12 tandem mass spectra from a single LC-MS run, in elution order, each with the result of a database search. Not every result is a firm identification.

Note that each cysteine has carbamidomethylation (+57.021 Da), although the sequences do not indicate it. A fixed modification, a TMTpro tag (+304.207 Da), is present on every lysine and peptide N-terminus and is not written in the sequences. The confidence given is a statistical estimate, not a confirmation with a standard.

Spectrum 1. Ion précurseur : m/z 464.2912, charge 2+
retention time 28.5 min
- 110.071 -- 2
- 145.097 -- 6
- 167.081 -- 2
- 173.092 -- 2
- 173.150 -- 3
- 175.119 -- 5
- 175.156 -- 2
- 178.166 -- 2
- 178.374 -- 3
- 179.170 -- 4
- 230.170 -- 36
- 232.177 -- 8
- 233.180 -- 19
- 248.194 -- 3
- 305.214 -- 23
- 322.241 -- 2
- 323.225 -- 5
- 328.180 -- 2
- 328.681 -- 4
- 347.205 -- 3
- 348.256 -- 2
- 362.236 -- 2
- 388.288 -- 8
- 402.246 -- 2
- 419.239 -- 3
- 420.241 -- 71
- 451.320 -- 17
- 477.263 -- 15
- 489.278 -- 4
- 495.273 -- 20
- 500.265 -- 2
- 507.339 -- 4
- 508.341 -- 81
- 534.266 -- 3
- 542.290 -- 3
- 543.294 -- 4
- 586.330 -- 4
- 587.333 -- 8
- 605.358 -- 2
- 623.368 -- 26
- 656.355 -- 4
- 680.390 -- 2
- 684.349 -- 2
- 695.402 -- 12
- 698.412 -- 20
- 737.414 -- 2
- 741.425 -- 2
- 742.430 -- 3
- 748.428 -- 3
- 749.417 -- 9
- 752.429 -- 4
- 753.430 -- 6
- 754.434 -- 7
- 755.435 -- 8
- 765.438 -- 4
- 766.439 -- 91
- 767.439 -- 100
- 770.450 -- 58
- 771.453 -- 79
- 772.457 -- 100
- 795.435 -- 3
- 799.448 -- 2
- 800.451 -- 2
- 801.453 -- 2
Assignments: no assignments
Candidates, best first: no confident match

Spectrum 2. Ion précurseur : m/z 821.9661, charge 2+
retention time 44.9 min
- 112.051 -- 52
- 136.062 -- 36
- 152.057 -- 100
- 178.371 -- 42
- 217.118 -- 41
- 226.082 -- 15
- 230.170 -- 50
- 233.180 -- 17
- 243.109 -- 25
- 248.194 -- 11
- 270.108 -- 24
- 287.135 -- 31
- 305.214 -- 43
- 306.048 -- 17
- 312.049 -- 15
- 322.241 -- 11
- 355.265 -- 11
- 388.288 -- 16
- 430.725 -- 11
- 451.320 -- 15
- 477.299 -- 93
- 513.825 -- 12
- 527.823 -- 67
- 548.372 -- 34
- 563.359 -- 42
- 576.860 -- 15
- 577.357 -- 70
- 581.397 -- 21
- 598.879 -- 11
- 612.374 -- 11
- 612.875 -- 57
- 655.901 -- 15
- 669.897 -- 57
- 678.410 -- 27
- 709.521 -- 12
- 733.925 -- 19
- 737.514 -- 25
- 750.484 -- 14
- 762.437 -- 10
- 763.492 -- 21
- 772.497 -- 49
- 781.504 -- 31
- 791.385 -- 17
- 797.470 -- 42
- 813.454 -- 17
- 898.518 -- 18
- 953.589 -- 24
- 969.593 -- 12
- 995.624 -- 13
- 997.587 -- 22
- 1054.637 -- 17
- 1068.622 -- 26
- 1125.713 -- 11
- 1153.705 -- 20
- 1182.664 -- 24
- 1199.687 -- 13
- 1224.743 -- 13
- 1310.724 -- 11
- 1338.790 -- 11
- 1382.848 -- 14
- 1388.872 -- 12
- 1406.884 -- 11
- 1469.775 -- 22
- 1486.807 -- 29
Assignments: no assignments
Candidates, best first: not identified

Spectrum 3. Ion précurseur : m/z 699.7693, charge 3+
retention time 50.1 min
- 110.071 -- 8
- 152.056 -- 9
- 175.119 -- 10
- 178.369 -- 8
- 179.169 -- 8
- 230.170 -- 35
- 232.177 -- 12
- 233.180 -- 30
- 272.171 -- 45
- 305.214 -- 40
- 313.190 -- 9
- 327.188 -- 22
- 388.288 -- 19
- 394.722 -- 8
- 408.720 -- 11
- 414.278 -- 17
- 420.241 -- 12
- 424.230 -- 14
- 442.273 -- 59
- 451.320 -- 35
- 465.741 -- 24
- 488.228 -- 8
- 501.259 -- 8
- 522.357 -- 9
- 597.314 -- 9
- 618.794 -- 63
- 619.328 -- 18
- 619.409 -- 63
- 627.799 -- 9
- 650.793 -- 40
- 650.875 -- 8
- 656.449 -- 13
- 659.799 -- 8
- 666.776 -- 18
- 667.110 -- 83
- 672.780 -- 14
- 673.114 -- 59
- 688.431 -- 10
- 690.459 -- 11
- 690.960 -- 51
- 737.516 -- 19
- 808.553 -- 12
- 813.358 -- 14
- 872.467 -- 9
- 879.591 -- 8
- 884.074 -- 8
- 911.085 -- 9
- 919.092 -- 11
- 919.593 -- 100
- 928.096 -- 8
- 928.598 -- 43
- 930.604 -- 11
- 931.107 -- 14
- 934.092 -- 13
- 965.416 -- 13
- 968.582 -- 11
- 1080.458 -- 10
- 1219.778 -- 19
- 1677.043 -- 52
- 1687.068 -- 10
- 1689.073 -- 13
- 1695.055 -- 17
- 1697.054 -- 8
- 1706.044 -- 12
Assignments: 305.214 -> cleaved tag; 451.320 -> y1; 522.357 -> y2; 619.409 -> y3; 656.449 -> b4++; 667.110 -> precursor-H3PO4+++; 688.431 -> y4-H3PO4; 690.960 -> b5-H3PO4++; 737.516 -> b1; 808.553 -> b2; 879.591 -> b3
Candidates, best first:
  KAAKS[Phospho]PAK | 0.95
Modifications: phosphorylation on S5
Residues the ladder does not order: none

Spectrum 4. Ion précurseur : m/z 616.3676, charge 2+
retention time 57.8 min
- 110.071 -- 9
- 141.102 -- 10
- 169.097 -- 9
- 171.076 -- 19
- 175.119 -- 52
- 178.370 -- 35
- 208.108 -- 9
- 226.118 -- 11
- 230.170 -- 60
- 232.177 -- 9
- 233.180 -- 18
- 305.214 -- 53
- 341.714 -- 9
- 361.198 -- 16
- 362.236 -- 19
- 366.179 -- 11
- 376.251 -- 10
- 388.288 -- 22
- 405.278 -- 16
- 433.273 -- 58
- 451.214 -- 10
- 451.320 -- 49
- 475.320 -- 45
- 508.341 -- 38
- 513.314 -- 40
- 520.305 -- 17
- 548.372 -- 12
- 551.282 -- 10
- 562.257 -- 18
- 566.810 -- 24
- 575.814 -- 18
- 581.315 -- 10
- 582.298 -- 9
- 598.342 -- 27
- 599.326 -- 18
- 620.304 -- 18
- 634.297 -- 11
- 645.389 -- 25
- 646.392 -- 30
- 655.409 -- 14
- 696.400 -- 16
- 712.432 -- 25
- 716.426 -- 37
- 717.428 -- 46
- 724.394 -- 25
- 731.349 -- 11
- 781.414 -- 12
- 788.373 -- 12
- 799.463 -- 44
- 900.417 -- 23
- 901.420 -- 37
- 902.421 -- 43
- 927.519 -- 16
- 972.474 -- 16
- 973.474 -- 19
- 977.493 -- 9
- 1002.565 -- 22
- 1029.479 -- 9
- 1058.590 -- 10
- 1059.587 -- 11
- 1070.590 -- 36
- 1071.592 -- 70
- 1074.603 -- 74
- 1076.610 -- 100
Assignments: 305.214 -> cleaved tag; 376.251 -> b1; 451.320 -> y1; 508.341 -> y2; 520.305 -> b3; 655.409 -> y3; 696.400 -> a5; 712.432 -> y4; 724.394 -> b5; 781.414 -> b6
Candidates, best first:
  ASGGFGK | 0.40
  AGSGFGK | 0.10
The order of two neighbouring residues is in doubt.

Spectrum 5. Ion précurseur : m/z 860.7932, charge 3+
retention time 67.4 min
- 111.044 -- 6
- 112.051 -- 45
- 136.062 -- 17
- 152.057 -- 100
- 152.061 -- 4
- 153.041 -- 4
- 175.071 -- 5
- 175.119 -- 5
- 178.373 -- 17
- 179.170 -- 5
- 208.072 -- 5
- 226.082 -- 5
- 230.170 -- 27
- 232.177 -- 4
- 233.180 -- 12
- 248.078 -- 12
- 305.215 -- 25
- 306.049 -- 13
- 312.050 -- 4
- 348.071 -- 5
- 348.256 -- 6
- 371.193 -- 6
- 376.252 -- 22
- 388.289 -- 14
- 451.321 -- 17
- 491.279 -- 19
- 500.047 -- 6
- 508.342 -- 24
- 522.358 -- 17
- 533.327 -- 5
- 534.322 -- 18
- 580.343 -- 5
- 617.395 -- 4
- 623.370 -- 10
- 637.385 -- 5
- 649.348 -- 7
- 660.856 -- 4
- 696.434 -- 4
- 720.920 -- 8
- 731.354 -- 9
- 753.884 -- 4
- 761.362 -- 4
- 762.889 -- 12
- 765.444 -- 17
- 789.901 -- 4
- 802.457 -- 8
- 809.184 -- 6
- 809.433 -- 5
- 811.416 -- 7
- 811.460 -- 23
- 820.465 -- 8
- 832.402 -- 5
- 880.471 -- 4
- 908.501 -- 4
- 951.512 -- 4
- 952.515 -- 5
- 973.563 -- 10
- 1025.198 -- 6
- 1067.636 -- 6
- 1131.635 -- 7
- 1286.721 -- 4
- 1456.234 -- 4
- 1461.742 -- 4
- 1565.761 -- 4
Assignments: no assignments
Candidates, best first: unassigned

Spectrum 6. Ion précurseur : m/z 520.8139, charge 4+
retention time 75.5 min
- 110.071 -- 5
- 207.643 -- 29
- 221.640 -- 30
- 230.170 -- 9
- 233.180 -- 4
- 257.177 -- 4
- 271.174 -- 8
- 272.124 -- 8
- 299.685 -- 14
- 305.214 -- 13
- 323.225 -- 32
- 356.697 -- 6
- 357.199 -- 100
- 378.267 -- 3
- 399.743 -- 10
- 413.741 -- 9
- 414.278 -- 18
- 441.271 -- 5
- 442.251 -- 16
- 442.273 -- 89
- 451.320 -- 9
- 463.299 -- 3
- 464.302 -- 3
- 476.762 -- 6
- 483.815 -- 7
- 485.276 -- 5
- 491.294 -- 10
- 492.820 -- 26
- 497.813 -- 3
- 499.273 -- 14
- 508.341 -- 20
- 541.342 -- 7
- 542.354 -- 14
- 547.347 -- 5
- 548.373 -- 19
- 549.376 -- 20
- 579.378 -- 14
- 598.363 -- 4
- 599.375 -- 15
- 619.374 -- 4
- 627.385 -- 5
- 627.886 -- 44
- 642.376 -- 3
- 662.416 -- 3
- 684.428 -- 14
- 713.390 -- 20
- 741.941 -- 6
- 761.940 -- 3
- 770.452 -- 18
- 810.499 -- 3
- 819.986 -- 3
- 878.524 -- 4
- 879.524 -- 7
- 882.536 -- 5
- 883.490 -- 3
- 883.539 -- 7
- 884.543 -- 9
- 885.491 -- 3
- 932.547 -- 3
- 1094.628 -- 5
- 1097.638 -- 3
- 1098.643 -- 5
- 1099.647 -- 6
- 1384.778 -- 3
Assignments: no assignments
Candidates, best first: no reliable match

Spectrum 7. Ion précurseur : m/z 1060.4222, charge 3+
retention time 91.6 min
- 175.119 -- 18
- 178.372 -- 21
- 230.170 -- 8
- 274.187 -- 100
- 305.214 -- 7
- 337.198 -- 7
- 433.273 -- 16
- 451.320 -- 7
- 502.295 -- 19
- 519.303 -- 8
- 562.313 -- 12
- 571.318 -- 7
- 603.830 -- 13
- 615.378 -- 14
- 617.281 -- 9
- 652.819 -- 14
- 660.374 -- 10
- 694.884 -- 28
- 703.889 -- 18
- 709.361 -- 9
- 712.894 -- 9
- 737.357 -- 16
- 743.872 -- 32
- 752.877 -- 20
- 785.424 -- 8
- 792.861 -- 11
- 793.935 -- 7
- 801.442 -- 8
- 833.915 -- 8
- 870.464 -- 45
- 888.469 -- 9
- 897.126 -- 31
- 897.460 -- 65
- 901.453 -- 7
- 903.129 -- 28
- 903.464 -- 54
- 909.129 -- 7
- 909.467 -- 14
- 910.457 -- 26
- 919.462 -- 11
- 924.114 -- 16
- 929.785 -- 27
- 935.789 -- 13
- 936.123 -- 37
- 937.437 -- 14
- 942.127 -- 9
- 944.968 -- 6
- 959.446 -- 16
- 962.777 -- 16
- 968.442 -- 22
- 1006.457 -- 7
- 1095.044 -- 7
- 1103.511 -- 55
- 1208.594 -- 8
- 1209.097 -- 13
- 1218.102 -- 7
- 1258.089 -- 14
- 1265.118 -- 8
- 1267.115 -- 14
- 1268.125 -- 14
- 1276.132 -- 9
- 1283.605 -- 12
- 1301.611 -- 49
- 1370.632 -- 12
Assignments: no assignments
Candidates, best first: unidentified

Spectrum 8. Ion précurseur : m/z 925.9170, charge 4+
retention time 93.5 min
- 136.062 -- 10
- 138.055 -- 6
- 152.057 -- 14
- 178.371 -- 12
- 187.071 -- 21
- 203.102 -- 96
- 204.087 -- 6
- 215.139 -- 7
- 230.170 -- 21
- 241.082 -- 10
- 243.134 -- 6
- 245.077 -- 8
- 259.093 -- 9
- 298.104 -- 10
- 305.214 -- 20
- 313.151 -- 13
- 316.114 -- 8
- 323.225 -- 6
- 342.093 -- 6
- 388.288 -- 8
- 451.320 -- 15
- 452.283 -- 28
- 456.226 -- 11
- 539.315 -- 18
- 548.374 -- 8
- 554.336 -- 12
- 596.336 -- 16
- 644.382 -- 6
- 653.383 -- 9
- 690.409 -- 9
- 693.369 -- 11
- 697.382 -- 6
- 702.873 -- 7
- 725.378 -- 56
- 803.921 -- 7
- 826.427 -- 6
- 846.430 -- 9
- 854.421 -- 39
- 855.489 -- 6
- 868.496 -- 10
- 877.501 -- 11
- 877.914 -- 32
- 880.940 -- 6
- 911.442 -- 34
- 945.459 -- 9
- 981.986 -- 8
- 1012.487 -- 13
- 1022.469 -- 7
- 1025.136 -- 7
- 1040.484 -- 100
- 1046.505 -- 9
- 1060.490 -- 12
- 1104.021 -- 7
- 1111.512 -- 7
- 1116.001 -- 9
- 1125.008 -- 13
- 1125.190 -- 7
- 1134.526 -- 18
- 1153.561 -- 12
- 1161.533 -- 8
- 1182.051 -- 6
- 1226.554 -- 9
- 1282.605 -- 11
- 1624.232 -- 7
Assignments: no assignments
Candidates, best first: unknown

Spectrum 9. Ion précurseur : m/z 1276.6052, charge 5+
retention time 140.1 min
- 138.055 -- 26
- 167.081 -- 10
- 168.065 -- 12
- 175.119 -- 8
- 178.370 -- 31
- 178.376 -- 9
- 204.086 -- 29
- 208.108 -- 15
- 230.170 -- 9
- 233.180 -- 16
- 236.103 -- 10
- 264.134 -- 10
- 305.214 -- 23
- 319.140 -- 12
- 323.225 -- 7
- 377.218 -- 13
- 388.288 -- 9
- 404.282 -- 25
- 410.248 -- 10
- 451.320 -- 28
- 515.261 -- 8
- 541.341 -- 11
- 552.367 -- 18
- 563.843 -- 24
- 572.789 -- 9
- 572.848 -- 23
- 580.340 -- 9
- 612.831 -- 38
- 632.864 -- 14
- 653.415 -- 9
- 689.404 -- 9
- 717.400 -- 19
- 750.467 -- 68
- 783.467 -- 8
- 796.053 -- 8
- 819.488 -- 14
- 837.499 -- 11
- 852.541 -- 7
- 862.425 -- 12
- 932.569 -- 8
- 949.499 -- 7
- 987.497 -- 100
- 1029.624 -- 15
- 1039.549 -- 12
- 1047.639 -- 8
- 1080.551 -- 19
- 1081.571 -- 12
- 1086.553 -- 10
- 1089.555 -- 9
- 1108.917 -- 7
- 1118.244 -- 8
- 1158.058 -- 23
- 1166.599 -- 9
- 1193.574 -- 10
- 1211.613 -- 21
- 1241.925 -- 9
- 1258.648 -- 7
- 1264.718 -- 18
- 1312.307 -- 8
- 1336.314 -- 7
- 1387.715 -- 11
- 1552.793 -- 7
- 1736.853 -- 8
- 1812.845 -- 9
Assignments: no assignments
Candidates, best first: not identified

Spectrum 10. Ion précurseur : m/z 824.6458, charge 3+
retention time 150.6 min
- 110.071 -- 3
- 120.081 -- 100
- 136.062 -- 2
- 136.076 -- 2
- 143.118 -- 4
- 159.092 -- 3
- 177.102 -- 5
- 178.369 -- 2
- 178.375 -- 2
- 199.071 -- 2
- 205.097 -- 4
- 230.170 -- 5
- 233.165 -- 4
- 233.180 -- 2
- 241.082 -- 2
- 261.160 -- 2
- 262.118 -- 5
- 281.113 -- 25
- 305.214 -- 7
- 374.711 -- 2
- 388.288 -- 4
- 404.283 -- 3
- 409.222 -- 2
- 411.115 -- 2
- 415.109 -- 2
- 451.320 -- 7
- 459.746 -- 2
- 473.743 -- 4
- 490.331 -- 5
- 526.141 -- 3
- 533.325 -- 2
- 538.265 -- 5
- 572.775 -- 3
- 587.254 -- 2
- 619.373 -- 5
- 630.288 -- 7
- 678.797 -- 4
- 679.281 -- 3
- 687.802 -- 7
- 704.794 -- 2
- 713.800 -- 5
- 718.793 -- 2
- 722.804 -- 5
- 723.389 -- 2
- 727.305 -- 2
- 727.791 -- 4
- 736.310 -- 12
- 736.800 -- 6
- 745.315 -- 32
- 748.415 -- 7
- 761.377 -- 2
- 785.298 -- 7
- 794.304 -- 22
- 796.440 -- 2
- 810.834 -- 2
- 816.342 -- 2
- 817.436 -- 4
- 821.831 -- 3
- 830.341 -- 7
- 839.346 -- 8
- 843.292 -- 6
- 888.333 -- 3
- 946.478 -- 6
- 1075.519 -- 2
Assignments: no assignments
Candidates, best first: unidentified

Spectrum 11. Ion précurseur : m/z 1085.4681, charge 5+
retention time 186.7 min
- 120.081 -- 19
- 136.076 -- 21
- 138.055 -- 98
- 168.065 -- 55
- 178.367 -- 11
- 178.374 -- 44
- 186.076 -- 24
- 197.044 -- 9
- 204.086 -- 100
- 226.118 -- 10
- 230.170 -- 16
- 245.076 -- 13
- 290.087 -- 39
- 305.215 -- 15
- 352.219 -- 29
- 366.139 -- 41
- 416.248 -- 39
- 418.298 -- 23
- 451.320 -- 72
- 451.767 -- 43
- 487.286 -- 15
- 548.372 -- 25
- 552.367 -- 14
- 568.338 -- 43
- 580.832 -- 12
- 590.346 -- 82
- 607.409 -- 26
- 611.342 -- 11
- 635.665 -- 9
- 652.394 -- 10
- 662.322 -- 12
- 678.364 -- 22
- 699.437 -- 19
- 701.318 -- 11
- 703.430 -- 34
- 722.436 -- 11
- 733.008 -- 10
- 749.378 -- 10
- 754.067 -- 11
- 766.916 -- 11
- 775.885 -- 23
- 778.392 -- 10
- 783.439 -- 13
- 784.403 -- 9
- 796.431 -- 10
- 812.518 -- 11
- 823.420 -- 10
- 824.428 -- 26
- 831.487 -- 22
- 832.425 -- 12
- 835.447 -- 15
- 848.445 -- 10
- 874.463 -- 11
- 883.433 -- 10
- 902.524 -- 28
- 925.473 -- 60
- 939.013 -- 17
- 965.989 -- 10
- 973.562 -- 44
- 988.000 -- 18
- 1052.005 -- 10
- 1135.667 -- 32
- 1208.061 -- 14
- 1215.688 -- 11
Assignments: no assignments
Candidates, best first: no peptide assigned

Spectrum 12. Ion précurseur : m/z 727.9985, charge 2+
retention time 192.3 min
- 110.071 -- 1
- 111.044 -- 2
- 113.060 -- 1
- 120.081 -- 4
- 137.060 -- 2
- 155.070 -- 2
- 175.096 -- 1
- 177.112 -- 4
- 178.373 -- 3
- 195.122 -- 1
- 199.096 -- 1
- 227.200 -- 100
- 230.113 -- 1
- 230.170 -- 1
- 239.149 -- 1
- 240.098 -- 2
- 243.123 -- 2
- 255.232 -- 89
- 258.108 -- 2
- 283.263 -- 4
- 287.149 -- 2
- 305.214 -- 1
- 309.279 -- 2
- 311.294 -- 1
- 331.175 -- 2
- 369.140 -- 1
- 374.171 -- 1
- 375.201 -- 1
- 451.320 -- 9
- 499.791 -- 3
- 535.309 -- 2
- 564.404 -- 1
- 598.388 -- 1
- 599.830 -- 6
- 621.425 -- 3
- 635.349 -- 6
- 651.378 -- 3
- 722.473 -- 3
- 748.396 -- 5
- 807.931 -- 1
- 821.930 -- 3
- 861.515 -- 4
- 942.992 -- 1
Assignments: no assignments
Candidates, best first: no peptide assigned

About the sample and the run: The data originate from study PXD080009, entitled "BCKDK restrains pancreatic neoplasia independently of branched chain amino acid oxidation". Organism: Mus musculus. Pancreas ground under liquid nitrogen, lysed with SDC, S-trap tryptic digestion, TMTpro 16-plex labelling, Fe-NTA phosphopeptide enrichment, nanoLC Orbitrap Fusion Lumos with FAIMS, DDA hrMS2. Conditions of this sample: material: pancreas tissue; extract: phosphopeptide enrichment (Fe-NTA). The digesting enzyme was trypsin. Fragmentation was carried out by HCD, with Orbitrap Fusion Lumos as the instrument.